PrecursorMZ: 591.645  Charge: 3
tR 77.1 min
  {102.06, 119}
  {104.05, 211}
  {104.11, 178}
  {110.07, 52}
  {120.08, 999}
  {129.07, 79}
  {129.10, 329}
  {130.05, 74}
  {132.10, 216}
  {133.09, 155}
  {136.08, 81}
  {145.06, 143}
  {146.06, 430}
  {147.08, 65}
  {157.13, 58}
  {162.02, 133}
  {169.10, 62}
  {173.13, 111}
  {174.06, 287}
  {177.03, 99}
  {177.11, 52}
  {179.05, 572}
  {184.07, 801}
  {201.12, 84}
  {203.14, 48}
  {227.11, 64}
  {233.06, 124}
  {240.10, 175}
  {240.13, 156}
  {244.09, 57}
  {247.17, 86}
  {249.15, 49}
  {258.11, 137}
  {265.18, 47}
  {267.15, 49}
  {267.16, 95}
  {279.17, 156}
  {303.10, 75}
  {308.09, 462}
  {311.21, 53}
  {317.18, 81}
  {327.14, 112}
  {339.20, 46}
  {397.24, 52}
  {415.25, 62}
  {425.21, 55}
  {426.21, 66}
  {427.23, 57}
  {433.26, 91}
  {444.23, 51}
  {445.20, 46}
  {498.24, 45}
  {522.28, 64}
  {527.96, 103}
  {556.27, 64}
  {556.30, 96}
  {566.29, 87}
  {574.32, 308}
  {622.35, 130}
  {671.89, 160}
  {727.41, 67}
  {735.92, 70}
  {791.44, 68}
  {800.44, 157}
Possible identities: {"[Acetyl]-MEQVNELKEKGNKAL": "90%"}
PTMs: acetylation on the N-terminus; Chemical formula: C75H129N21O26S; Calculated mass: 1771.9138 Da; Matched intensity: 22%; Bond coverage: 6 of 14; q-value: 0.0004; From protein: Stress-induced-phosphoprotein 1 (Stip1, Q60864); Organism: Mus musculus; Precursor neutral mass: 1771.913 Da; Residues whose order the peaks leave open: N5-K13
Labelled peaks:
132.10,y1
203.14,y2
622.35,y11++
671.89,y12++
735.92,y13++
800.44,y14++
174.06,b1
303.10,b2
727.41,y13-NH3++
791.44,y14-H2O++
146.06,a1
102.06,E immonium
104.05,M immonium

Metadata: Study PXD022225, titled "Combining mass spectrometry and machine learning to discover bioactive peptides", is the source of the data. The sample material stems from Mus musculus. Enzyme: none (no digestion step). MS/MS fragmentation: HCD.